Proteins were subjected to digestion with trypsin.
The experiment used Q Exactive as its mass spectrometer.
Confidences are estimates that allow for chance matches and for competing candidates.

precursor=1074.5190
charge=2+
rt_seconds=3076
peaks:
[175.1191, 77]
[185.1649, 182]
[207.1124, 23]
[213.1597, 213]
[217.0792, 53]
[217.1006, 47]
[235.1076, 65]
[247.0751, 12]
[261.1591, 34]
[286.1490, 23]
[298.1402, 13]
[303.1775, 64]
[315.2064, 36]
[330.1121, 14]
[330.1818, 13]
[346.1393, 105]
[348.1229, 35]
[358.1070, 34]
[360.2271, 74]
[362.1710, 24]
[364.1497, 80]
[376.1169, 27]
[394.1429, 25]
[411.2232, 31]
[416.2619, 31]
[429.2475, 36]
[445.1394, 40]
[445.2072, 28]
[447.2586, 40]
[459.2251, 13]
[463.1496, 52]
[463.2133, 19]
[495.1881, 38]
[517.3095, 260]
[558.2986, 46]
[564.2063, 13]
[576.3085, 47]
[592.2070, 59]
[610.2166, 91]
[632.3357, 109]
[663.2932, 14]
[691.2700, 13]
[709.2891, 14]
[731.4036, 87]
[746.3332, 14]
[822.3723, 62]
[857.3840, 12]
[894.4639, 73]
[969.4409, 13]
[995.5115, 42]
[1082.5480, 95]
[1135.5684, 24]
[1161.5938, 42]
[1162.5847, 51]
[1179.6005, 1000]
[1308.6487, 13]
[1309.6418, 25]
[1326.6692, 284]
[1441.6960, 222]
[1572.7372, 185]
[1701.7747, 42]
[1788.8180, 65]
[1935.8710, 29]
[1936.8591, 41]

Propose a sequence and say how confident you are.
1) VIFSEMDFPSTYVDTIQR	very high, 99%

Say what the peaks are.
y(1)	175.1191
a(2)	185.1649
internal FS-28	207.1124
b(2)	213.1597
internal FS	235.1076
internal MD	247.0751
internal IF	261.1591
y(2)-17	286.1490
y(2)	303.1775
internal SEM-18	330.1121
internal FSE-18	346.1393
internal SEM	348.1229
internal EMD-18	358.1070
b(3)	360.2271
internal FSE	364.1497
internal EMD	376.1169
internal MDF	394.1429
y(3)	416.2619
b(4)-18	429.2475
b(4)	447.2586
internal SEMD	463.1496
internal FSEM	495.1881
y(4)	517.3095
b(5)	576.3085
y(5)	632.3357
y(6)	731.4036
b(7)	822.3723
y(7)	894.4639
b(8)	969.4409
y(8)	995.5115
y(9)	1082.5480
y(10)-18	1161.5938
y(10)-17	1162.5847
y(10)	1179.6005
y(11)-18	1308.6487
y(11)-17	1309.6418
y(11)	1326.6692
y(12)	1441.6960
y(13)	1572.7372
y(14)	1701.7747
y(15)	1788.8180
y(16)	1935.8710
y(16) iso1	1936.8591

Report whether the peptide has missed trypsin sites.
No site was missed.

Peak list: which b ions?
b2, b3, b4, b5, b7 and b8.

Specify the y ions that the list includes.
y1, y2, y3, y4, y5, y6, y7, y8, y9, y10, y11, y12, y13, y14, y15 and y16.